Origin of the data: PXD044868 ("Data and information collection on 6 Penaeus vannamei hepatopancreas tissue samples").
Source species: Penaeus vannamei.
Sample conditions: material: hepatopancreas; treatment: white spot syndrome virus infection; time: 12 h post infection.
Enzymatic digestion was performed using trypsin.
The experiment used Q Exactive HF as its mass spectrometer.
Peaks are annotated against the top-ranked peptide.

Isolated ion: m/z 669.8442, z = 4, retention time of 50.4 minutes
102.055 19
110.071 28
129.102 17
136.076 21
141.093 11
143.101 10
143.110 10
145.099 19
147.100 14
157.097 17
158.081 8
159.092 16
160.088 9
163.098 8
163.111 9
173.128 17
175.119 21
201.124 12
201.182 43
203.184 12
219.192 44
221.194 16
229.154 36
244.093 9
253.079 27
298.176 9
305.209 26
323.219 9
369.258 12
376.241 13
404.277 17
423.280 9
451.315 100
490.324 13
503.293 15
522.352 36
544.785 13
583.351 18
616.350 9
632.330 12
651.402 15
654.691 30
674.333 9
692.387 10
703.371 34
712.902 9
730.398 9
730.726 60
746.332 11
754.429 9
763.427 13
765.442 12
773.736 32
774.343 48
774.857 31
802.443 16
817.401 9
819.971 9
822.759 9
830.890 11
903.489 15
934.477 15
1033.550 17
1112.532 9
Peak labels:
y1+: 175.119
y4+: 503.293
y5+: 632.330
y6+: 703.371
y7+: 802.443
y8+: 903.489
b7++: 544.785
b12++: 774.343
b13++: 830.890
immonium E: 102.055
immonium H: 110.071
Top hit: (+304.21)-EAFAHLDN(+0.98)DGDGILTVAELQSR
Assignment confidence: 65%
Next best: (+304.21)-EAFAHLDNDGDGILTVAELQSR selected as M+1 (confidence 20%)
Either deamidation, or the instrument picked a heavier isotope.
Protein: Glucosidase 2 subunit beta (C7M84_024554, A0A423U0N4) | Location: 225-246